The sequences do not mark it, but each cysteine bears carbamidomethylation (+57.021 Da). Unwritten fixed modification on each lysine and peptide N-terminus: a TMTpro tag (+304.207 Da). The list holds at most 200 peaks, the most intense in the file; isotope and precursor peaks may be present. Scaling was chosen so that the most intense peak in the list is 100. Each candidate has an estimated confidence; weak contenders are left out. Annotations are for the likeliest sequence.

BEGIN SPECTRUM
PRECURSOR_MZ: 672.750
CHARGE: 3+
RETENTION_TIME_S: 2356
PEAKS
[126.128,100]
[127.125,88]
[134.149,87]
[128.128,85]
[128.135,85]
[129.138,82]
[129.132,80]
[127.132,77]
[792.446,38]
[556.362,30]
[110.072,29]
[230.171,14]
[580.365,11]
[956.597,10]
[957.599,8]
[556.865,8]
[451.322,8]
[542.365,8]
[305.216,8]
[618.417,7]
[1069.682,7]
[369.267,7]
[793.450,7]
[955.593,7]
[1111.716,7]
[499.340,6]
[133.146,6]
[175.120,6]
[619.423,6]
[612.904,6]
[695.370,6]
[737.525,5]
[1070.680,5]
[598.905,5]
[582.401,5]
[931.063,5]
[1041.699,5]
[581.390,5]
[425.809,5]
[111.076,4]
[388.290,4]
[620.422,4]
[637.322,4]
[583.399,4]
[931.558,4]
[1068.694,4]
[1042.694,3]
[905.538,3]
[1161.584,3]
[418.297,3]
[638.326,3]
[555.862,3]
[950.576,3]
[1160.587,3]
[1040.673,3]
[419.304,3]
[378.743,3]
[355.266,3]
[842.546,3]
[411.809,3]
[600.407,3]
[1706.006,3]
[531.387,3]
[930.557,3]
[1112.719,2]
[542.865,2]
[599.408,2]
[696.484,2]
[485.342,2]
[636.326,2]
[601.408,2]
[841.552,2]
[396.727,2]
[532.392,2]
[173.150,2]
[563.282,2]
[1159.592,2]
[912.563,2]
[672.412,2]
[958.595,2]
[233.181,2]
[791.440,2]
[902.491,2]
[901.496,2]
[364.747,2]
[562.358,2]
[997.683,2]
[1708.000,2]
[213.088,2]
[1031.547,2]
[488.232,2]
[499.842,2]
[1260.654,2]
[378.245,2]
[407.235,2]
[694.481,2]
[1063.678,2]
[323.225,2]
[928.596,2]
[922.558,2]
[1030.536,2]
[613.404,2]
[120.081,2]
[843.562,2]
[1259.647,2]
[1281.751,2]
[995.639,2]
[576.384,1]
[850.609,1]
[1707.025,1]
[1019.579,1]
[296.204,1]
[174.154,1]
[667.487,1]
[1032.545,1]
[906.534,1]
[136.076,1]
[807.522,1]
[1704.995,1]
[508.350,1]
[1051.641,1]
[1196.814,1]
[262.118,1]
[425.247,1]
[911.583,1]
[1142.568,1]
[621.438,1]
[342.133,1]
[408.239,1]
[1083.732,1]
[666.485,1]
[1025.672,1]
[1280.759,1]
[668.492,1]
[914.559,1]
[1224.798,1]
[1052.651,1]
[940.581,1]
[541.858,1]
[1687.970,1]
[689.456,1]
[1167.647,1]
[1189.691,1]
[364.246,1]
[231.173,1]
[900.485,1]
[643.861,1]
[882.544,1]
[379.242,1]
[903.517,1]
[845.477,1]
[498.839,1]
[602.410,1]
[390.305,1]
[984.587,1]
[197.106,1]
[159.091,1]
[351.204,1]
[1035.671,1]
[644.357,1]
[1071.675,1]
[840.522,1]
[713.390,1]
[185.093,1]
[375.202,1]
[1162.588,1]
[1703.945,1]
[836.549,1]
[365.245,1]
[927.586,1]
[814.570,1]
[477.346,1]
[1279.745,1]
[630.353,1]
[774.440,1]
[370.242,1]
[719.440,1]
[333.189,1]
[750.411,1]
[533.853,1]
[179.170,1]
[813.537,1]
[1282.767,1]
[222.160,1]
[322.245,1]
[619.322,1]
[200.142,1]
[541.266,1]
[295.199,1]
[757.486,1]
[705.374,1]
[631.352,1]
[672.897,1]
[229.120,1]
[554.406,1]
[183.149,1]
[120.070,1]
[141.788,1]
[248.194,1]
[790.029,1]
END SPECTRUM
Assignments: immonium F 120.081, reporter ion 126.128, reporter ion 127.125, reporter ion 127.132, reporter ion 128.128, reporter ion 128.135, reporter ion 129.132, reporter ion 129.138, reporter ion 133.146, reporter ion 134.149, tag ion 305.216, internal-PDE 342.133, b1++ 369.267, internal-IFN 375.202, y4++ 396.727, b2++ 425.809, y1 451.322, b3++ 499.340, b3++ 13C 499.842, b4++ 556.362, b4++ 13C 556.865, y2-H2O 562.358, y2 580.365, b5++ 612.904, b5++ 13C 613.404, b1 737.525, y4-H2O 774.440, y4 792.446, y4 13C 793.450, b2 850.609, y5 905.538, y5 13C 906.534, b3 997.683, y6 1019.579, b4 1111.716, b4 13C 1112.719, a5 1196.814, b5 1224.798
Sequence: KIFNIPDEK - firm
Mods: only the fixed ones
Chemical formula: C75[13C]21H157N15[15N]6O24
Calculated mass: 2015.2237 Da
Matched intensity: 70%
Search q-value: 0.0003
From protein: Ubiquitin carboxyl-terminal hydrolase 15 (Usp15, Q8R5H1)
Protein positions: 167-175
Species: Mus musculus
Measured neutral mass: 2015.228 Da

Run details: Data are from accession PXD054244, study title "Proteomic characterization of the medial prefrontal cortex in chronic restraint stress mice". Organism: Mus musculus. Digested with trypsin. Recorded on Orbitrap Fusion Lumos.